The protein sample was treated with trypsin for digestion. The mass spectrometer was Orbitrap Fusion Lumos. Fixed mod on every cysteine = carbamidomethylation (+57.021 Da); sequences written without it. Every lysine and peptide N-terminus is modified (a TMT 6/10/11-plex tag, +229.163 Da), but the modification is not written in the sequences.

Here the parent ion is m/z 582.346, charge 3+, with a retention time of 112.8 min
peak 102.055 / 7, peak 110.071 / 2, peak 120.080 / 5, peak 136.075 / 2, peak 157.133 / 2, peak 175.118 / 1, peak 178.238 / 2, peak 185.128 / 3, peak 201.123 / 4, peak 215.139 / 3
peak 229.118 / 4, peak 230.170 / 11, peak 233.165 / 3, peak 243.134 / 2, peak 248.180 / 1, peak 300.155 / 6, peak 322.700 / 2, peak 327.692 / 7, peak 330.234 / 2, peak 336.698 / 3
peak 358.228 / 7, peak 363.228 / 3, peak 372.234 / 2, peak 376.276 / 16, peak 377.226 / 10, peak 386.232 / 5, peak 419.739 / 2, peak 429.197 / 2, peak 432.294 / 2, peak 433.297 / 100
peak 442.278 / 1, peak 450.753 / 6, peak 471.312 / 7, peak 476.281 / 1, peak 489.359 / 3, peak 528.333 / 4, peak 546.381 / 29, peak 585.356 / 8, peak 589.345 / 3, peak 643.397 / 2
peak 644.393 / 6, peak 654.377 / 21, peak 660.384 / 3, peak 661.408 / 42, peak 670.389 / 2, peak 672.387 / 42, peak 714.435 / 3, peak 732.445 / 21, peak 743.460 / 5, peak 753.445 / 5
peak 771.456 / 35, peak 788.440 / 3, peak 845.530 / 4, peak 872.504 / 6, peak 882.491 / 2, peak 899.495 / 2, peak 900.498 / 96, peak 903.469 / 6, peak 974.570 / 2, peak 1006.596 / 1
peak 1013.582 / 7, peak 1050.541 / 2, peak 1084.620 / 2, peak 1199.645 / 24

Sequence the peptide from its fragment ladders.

The precursor ion (m/z 582.346, charge 3+) has a neutral mass of 1744.016 Da.

Starting from water plus a proton (19.018), the y series reads from the C-terminus:
y1 376.276: +357.258 = K(+229.16)
y2 433.297: +57.021 = G
y3 546.381: +113.084 = L/I
y4 661.408: +115.027 = D
y5 732.445: +71.037 = A
y6 845.530: +113.085 = L/I
y7 974.570: +129.040 = E
What is left from the last y ion to MH+: 770.45 = a stretch of undetermined residues

Here is the b series, read from the N-terminus and starting from a proton (1.007):
b1 358.228: +357.221 = Q with the terminal +229.16
b2 471.312: +113.084 = L/I
b3 528.333: +57.021 = G
b4 585.356: +57.023 = G
b5 672.387: +87.031 = S
b6 771.456: +99.069 = V
b7 900.498: +129.042 = E
b8 1013.582: +113.084 = L/I
b9 1084.620: +71.038 = A
b10 1199.645: +115.025 = D
From the last b ion to the whole peptide (MH+ - H2O): 527.37 = a stretch of undetermined residues

Answer: the peptide is QLGGSVELADIGK, with calculated mass 1744.014 Da. The masses do not tell L from I, so that choice is not read from the ladders.

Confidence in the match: 99%
Annotated peaks:
102.055: immonium E
157.133: internal-LA-28
185.128: internal-LA
201.123: internal-VE-28
215.139: internal-EL-28
229.118: internal-VE
230.170: whole tag
243.134: internal-EL
300.155: internal-LAD
330.234: a1
358.228: b1
376.276: y1
429.197: internal-ELAD
433.297: y2
471.312: b2
528.333: b3
546.381: y3
585.356: b4
643.397: y4-18
644.393: a5
654.377: b5-18
661.408: y4
672.387: b5
714.435: y5-18
732.445: y5
743.460: a6
753.445: b6-18
771.456: b6
845.530: y6
872.504: a7
882.491: b7-18
900.498: b7
974.570: y7
1013.582: b8
1084.620: b9
1199.645: b10